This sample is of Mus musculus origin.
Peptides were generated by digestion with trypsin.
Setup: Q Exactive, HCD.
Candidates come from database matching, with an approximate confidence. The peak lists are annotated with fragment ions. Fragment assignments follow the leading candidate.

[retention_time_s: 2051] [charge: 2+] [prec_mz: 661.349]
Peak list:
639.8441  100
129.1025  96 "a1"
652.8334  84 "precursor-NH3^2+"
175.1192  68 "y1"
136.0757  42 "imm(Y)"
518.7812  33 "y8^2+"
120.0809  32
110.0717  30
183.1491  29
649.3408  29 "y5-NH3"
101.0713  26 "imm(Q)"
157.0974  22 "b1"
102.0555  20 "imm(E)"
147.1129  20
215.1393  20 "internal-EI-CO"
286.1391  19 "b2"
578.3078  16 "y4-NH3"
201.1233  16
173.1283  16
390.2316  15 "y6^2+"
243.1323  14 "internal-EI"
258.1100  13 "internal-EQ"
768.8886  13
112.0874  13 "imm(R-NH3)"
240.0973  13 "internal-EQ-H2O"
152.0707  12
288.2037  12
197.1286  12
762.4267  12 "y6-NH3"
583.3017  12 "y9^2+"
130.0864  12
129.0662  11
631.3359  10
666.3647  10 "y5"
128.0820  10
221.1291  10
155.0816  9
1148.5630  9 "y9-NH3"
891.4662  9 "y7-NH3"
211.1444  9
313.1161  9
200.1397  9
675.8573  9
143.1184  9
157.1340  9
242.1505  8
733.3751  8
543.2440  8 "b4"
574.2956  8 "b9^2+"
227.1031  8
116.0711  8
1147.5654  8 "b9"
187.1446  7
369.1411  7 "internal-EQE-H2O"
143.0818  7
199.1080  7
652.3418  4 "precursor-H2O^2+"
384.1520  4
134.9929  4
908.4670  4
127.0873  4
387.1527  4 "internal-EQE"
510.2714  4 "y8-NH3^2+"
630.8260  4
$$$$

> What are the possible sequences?
(carb)-LEQEIATYRR (prob. 0.85)

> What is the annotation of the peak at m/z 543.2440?
Ion b4 is the peak at m/z 543.2440: the first 4 residues (LEQE), charge 1+.